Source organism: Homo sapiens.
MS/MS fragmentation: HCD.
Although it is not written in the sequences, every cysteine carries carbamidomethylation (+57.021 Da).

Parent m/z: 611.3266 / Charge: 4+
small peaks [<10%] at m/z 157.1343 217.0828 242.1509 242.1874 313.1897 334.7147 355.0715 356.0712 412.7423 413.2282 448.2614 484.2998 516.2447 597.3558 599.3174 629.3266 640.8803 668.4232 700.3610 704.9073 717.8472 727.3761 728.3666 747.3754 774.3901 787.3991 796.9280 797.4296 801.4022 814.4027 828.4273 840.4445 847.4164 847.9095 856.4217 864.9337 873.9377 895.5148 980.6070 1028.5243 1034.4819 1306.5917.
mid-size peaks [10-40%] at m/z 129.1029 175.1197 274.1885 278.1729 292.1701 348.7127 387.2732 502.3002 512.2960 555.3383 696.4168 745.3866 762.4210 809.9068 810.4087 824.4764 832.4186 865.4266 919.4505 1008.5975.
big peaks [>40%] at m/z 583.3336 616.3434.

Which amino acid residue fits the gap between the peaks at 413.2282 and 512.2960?
Observed 99.0678, residue mass 99.0684, matched to valine (V).

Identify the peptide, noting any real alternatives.
GRAGAVALQALKGSQDSSENDLVR, 99%

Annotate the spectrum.
mz,ion
175.1197,y1
217.0828,int. SE
242.1509,int. LQ
242.1874,int. LK
274.1885,y2
292.1701,b7^2
313.1897,int. ALQ
348.7127,b8^2
387.2732,y3
412.7423,b9^2
413.2282,b5
448.2614,b10^2
484.2998,a6
502.3002,y4
512.2960,b6
555.3383,a7
583.3336,b7
597.3558,b13^2
599.3174,y5-NH3
616.3434,y5
640.8803,b14^2
668.4232,a8
696.4168,b8
704.9073,b15^2
717.8472,y13^2
727.3761,y6-H2O
728.3666,y6-NH3
745.3866,y6
762.4210,b16^2
774.3901,y14^2
796.9280,b17-H2O^2
797.4296,b17-NH3^2
801.4022,y15-NH3^2
809.9068,y15^2
810.4087,y15^2 M+1
814.4027,y7-H2O
824.4764,b9
832.4186,y7
840.4445,b18-H2O^2
864.9337,y16-H2O^2
865.4266,y16-NH3^2
873.9377,y16^2
895.5148,b10
919.4505,y8
980.6070,a11
1008.5975,b11
1034.4819,y9
1306.5917,y12

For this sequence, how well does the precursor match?
The m/z should be 611.3228 in theory, so the error is +6.1 ppm.

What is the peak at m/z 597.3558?
mz=597.3558; ion=b13^2; description=the first 13 residues (GRAGAVALQALKG), charge 2+

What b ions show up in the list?
b5, b6, b7, b8, b9, b10, b11, b13, b14, b15 and b16.